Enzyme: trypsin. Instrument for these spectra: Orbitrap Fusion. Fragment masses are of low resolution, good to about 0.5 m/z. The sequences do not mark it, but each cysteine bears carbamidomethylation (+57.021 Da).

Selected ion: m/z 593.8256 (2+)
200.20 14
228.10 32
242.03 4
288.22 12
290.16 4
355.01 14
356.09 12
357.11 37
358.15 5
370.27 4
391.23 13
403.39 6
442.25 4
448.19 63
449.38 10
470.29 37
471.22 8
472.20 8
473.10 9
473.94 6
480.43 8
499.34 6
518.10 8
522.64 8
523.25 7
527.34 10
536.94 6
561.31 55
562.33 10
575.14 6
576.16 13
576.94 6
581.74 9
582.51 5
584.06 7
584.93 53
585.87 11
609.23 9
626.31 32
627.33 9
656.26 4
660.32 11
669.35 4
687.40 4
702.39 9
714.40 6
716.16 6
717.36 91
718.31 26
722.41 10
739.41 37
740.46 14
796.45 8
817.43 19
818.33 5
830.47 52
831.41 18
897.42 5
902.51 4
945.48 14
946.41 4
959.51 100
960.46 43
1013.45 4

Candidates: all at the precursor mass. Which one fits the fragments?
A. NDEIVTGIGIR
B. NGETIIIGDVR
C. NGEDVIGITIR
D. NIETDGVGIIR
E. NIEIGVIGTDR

NIEIGVIGTDR, labeled E.

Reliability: 0.99
Peak identities:
  200.20 a2
  228.10 b2
  290.16 y2
  357.11 b3
  358.15 b3 isotope
  391.23 y3
  442.25 a4
  448.19 y4
  449.38 y4 isotope
  470.29 b4
  471.22 b4 isotope
  480.43 y9^2
  499.34 a5
  527.34 b5
  536.94 y10^2
  561.31 y5
  562.33 y5 isotope
  584.93 precursor-H2O^2
  609.23 b6-NH3
  626.31 b6
  627.33 b6 isotope
  660.32 y6
  717.36 y7
  718.31 y7 isotope
  722.41 b7-NH3
  739.41 b7
  740.46 b7 isotope
  796.45 b8
  830.47 y8
  831.41 y8 isotope
  897.42 b9
  959.51 y9
  960.46 y9 isotope